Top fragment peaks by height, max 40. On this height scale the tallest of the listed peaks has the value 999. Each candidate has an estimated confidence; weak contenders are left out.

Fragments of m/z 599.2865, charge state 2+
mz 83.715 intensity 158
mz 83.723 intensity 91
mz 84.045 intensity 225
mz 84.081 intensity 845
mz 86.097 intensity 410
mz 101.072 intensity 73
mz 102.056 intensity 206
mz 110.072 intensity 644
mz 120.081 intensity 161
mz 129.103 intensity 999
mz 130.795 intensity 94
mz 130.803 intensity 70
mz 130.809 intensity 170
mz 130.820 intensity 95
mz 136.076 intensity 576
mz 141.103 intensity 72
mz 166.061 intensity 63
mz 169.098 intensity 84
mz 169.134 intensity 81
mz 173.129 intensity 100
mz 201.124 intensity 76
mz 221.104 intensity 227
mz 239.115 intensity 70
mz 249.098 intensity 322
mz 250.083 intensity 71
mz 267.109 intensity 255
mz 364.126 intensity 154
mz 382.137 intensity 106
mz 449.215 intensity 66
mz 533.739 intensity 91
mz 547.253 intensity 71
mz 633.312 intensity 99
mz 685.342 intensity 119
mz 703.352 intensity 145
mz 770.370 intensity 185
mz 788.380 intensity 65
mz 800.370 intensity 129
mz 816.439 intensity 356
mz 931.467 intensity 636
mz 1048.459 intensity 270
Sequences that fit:
- EHDIRHYDL 99%
Molecular formula: C52H76N16O17 | Intensity explained: 57% | Protein: Helicase MOV-10 (MOV10, Q9HCE1)
Peaks accounted for: 110.072 [imm. H] | 931.467 [y7] | 136.076 [imm. Y] | 86.097 [imm. L/I] | 816.439 [y6] | 249.098 [b2-H2O] | 1048.459 [b8-H2O] | 267.109 [b2] | 84.045 [imm. E-H2O] | 102.056 [a1] | 770.370 [b6-H2O] | 364.126 [b3-H2O] | 703.352 [y5] | 685.342 [y5-H2O] | 382.137 [b3] | 633.312 [b5-H2O] | 533.739 [b8^2] | 547.253 [y4] | 239.115 [a2] | 788.380 [b6]

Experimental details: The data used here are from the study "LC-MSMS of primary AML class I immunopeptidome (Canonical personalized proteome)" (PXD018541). organism=Homo sapiens. Experimental condition: material: leukemic blasts; clinical group: acute myeloid leukemia; extract: MHC class I peptides. Note that the peptides were measured with no protease digestion. Instrument of acquisition: Q Exactive HF.